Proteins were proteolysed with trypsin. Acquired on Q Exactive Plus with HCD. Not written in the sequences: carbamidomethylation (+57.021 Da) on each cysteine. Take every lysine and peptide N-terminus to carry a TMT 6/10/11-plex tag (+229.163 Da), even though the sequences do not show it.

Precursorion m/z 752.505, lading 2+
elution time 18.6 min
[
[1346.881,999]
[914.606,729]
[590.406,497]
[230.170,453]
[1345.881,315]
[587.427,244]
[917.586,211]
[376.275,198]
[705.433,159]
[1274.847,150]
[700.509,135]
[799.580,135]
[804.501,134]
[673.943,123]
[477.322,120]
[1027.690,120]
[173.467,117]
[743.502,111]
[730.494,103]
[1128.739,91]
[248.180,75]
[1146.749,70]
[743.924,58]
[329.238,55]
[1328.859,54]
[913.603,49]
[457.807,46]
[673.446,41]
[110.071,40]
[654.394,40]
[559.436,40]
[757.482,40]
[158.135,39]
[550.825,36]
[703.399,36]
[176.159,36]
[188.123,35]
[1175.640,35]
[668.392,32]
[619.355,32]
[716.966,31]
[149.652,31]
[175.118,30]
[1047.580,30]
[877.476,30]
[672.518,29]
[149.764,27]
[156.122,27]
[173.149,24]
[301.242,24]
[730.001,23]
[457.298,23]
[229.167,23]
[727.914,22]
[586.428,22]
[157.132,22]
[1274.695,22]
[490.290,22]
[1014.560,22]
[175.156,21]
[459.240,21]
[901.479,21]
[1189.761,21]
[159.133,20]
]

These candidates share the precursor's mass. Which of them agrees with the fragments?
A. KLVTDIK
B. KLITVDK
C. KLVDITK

The answer is C, KLVDITK. Looking at matched b and y ions, we get 8 for A, 6 for B and 13 for C.

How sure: 99%
Peak annotations: b4 at 914.606; y3 at 590.406; whole tag at 230.170; b1 at 587.427; y6 at 917.586; y1 at 376.275; y4 at 705.433; b2 at 700.509; b3 at 799.580; y5 at 804.501; y2 at 477.322; b5 at 1027.690; p-H2O++ at 743.502; b6 at 1128.739; b4++ at 457.807; a1 at 559.436; a2 at 672.518
Another precursor seems to contribute: VQGICNLNK [z=2] - b2 at 457.298; y5 at 877.476; b6 at 901.479; b7 at 1014.560; y7 at 1047.580; y8 at 1175.640